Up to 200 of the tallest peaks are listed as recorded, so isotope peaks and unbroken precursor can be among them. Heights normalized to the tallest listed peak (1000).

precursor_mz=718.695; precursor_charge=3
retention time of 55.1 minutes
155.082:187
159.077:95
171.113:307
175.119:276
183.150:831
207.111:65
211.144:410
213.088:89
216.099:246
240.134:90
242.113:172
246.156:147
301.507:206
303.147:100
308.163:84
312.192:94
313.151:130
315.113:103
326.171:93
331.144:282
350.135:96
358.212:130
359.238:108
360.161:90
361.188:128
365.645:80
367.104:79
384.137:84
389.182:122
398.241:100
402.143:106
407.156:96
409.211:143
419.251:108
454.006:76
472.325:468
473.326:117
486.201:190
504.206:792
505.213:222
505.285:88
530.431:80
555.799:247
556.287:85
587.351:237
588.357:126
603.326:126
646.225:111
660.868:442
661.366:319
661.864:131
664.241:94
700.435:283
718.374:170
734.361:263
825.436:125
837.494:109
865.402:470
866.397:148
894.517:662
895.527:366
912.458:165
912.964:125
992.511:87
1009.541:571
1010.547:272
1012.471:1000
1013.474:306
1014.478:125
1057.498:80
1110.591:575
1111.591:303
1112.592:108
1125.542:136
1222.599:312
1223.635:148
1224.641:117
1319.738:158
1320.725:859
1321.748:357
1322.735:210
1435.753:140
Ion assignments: {"175.119": "y1", "246.156": "y2", "359.238": "y3", "472.325": "y4", "587.351": "y5", "700.435": "y6", "837.494": "y7", "419.251": "y7²⁺", "894.517": "y8", "1009.541": "y9", "1110.591": "y10", "555.799": "y10²⁺", "1320.725": "y12", "660.868": "y12²⁺", "1435.753": "y13", "171.113": "b2", "331.144": "b3", "992.511": "y9-NH3", "303.147": "a3", "155.082": "internal PG", "183.150": "internal PI-CO", "211.144": "internal PI", "213.088": "internal DP", "242.113": "internal PGS", "312.192": "internal PIT", "315.113": "internal C[+57.0215]PG", "326.171": "internal DPI", "350.135": "internal SFD", "389.182": "internal PGSF", "402.143": "internal C[+57.0215]PGS", "407.156": "internal GSFD", "504.206": "internal PGSFD", "473.326": "y4 13C", "505.213": "internal PGSFD 13C", "588.357": "y5 13C", "661.366": "y12²⁺ 13C", "661.864": "y12²⁺ 13C2", "895.527": "y8 13C", "1010.547": "y9 13C", "1111.591": "y10 13C", "1112.592": "y10 13C2"}
Shortlist:
- AVC[+57.0215]PGSFDPITN[+0.9840]GHLDIIAR (0.99)
Modified residues: carbamidomethylation on C3 and deamidation on N12; Formula: C94H148N26O30S; Intensity explained: 61%; Bond coverage: 14 of 19

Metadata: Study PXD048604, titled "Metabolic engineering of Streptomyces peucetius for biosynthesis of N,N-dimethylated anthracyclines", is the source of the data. The material is from Streptomyces peucetius subsp. caesius. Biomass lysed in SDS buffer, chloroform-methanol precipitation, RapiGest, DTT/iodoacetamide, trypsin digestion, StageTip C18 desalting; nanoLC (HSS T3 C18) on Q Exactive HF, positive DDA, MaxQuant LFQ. The peptides result from digestion with trypsin. Mass spectrometer: Q Exactive HF. Fragmentation method: HCD.